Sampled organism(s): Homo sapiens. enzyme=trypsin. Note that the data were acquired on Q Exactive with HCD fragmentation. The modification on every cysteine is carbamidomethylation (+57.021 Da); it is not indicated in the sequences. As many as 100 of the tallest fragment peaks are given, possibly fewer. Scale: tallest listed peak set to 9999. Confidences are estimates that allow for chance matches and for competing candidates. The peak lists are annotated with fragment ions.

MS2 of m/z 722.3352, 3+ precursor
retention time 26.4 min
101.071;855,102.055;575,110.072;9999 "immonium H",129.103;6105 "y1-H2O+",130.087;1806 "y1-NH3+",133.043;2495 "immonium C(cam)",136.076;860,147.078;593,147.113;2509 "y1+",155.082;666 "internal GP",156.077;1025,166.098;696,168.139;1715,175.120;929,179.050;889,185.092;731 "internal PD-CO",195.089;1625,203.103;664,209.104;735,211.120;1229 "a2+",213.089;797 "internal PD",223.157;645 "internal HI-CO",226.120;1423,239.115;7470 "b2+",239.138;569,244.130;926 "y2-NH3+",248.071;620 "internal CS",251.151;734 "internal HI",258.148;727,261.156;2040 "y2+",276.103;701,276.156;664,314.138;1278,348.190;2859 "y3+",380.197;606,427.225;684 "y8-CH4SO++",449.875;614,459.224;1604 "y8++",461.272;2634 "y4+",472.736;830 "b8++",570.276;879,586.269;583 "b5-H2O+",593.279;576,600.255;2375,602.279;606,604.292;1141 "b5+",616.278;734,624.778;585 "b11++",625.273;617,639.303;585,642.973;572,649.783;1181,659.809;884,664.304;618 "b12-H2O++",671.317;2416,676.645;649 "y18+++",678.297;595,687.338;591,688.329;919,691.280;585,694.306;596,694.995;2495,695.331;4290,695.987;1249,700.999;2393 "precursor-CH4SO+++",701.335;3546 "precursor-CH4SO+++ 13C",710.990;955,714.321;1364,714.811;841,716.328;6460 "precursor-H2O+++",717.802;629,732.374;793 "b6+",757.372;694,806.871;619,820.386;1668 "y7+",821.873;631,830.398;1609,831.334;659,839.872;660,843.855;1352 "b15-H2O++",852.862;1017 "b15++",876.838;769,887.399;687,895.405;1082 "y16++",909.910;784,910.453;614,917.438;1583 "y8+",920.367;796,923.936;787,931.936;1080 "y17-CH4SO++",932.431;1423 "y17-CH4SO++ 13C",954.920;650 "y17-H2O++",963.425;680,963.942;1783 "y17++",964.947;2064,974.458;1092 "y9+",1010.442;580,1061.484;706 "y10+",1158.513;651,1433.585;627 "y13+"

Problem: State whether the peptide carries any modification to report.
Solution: Yes. The peptide carries the following: oxidation on M14.

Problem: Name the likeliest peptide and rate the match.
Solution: HTHIDKPDCSGPPM[+15.9949]DISNK - firm